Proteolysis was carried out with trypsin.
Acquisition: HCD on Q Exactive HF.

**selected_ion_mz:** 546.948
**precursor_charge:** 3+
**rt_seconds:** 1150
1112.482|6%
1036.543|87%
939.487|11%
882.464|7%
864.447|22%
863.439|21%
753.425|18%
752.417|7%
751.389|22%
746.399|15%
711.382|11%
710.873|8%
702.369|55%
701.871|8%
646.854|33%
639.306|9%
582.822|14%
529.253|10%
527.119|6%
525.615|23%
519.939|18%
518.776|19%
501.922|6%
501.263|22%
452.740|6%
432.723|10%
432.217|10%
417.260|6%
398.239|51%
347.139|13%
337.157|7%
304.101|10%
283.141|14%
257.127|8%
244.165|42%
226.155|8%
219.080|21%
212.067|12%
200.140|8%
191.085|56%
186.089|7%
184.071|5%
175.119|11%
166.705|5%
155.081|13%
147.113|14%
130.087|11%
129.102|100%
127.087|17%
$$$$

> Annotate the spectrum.
129.102 y1-H2O | 130.087 y1-NH3 | 147.113 y1 | 155.081 b2-CH4SO | 186.089 internal QG | 191.085 a2 | 200.140 internal AK | 219.080 b2 | 226.155 y2-H2O | 244.165 y2 | 283.141 b3-CH4SO | 347.139 b3 | 398.239 y4 | 518.776 y11 2+ | 525.615 parent-CH4SO 3+ | 582.822 y12 2+ | 646.854 y14 2+ | 701.871 y15-H2O 2+ | 702.369 y15-NH3 2+ | 710.873 y15 2+ | 711.382 y15 2+ iso1 | 746.399 y16 2+ | 753.425 y8 | 864.447 y9-H2O | 882.464 y9 | 939.487 y10 | 1036.543 y11

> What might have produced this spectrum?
{"M(+15.99)AQGAKPGEGGQLPGPK": "99%"}

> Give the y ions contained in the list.
y1, y2, y4, y8, y9, y10, y11, y12, y14, y15 and y16.

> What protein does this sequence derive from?
Glutamate synthase (Ferredoxin) (SAMN05192545_0229, A0ABY0TZM4, Maribacter dokdonensis), residues 955 to 971 (shared; other genes: 3).

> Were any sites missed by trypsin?
Missed sites: 0.